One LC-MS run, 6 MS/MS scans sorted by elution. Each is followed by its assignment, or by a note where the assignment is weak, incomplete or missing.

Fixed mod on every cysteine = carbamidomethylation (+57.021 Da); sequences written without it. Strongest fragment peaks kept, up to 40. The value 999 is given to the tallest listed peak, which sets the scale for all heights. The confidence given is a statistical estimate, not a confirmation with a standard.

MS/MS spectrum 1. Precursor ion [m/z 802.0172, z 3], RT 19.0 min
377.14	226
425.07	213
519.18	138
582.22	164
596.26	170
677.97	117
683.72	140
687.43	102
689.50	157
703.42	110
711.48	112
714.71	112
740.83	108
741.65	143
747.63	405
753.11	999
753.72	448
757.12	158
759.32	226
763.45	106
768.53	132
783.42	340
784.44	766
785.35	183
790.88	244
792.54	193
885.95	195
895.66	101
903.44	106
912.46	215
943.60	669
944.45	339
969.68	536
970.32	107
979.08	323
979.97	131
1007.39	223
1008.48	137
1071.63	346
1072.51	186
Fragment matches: -
Candidate: no reliable match
Neutral mass: 2403.030 Da

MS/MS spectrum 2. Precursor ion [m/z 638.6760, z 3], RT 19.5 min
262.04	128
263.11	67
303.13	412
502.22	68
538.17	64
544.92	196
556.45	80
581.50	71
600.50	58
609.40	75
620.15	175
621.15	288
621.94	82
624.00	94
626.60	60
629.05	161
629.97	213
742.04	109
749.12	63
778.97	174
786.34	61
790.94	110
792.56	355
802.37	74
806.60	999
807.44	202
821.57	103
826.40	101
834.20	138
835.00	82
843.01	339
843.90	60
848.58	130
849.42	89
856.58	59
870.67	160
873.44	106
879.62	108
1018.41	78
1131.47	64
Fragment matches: -
Candidate: no peptide assigned
Neutral mass: 1913.006 Da

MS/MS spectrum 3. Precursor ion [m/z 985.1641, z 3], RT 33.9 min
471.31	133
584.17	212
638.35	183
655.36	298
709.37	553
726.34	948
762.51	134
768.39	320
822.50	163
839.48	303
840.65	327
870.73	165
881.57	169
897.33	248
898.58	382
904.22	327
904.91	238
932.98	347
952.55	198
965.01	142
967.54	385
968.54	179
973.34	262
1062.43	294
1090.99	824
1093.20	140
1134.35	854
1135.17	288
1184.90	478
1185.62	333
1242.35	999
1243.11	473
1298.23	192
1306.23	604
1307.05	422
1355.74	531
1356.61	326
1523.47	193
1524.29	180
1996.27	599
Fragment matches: -
Candidate: unknown
Neutral mass: 2952.470 Da

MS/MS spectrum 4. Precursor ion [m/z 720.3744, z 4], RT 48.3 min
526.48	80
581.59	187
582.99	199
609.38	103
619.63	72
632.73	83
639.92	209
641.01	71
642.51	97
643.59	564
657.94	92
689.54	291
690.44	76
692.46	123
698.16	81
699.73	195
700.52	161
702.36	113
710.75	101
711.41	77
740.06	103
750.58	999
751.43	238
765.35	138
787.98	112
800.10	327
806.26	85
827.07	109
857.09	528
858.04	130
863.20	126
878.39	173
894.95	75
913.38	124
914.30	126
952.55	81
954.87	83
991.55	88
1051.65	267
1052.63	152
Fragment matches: -
Candidate: unknown
Neutral mass: 2877.468 Da

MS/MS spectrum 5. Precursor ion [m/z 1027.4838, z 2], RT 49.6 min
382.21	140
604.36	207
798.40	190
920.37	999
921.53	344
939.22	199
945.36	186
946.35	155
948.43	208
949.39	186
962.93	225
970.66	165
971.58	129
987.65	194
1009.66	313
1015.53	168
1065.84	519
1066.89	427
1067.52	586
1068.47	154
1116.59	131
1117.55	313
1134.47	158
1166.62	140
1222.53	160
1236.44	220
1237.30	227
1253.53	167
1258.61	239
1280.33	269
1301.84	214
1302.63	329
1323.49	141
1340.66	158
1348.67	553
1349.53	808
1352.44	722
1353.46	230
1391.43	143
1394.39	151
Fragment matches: -
Candidate: unassigned
Neutral mass: 2052.953 Da

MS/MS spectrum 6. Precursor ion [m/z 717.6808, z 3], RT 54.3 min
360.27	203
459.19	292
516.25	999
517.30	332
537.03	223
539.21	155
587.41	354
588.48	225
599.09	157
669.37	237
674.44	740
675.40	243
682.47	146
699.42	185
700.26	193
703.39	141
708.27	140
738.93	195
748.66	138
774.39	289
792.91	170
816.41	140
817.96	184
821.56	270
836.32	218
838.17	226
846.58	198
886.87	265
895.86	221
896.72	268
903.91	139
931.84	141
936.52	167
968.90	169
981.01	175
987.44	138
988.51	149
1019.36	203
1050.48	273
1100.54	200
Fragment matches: -
Candidate: none found
Neutral mass: 2150.021 Da

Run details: Sample origin: Rattus norvegicus. Retina proteins trypsin-digested, C18 cleanup; nanoLC (bioZen Peptide XB-C18, 15 cm, 100 min gradient) on LTQ Orbitrap Velos Pro, data-dependent acquisition, Orbitrap MS1 at 60,000, ion-trap CID MS/MS; label-free spectral counting. Conditions of this sample: strain: Brown Norway; material: retina. The protein sample was treated with trypsin for digestion. The spectra were recorded on LTQ Orbitrap Velos. The fragment scans are low resolution (about ±0.5 m/z).